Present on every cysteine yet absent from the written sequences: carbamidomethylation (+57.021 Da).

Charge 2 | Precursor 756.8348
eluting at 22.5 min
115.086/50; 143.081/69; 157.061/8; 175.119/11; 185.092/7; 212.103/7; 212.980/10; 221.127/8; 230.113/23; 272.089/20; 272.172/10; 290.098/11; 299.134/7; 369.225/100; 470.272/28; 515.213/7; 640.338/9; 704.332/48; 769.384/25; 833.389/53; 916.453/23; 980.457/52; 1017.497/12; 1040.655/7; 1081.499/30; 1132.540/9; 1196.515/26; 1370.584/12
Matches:
  AASSDTFESM[Oxidation]TPPR - 0.99
Formula: C62H97N17O25S
Backbone bonds with an ion: 11 of 13
Precursor neutral mass: 1511.655 Da
Order taken from the database: S9-M10
Peak annotations:
  175.12 y1+ +R
  272.17 y2+ +P
  369.23 y3+ +P
  470.27 y4+ +T
  704.33 y6+ +SM[Oxidation]
  833.39 y7+ +E
  980.46 y8+ +F
  1081.50 y9+ +T
  1196.52 y10+ +D
  1370.58 y12+ +SS
  143.08 b2+ +AA
  230.11 b3+ +S
  640.34 y6-CH4SO+
  769.38 y7-CH4SO+
  916.45 y8-CH4SO+
  1017.50 y9-CH4SO+
  212.10 b3-H2O+
  299.13 b4-H2O+
  515.21 b6-H2O+
  115.09 a2+
  272.09 internal SSD-H2O
  290.10 internal SSD

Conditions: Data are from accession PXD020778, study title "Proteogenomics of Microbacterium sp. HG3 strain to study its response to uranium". The sample originates from Microbacterium sp. Conditions of this sample: strain: HG3. The proteins were cleaved with trypsin. The mass spectrometer was Q Exactive HF.